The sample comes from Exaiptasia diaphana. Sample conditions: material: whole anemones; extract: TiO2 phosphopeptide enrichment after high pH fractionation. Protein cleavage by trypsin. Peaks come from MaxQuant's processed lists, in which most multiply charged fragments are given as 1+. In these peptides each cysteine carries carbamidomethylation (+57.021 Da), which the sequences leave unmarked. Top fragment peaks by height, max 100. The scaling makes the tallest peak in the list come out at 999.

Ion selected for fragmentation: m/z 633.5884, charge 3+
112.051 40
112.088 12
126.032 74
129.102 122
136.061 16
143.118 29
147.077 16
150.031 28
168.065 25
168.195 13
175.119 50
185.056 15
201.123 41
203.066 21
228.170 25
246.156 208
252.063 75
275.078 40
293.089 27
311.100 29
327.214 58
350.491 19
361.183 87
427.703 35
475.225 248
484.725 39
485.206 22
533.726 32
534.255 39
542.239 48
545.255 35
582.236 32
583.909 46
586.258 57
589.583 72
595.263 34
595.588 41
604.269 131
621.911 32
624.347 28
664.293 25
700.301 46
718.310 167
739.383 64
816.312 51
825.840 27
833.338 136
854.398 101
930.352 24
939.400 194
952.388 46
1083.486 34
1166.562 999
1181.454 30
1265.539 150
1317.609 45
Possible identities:
* VARLS(ph)DDDNDNENDAR: very high
Modifications: phosphorylation on S5
Chemical formula: C69H112N25O36P
Calculated mass: 1897.7439 Da
Matched intensity: 38%
Bonds covered: 8 of 15
Protein match: Serine/threonine protein phosphatase 2A regulatory subunit (A0A913Y0K4)
Protein positions: 499-514
Order not shown by the fragments: V1-R3, L4-N9
Fragment matches: 475.225 (y4) | 246.156 (y2) | 718.310 (y6) | 833.338 (y7) | 604.269 (y5) | 854.398 (b8-98) | 361.183 (y3) | 327.214 (b3) | 586.258 (y5-18) | 816.312 (y7-17) | 175.119 (y1) | 542.239 (b10-98^2+) | 700.301 (y6-18) | 484.725 (b9-98^2+) | 427.703 (b8-98^2+) | 1181.454 (b10) | 143.118 (a2) | 624.347 (b6-98) | 930.352 (y8-17) | 112.088 (imm R-17)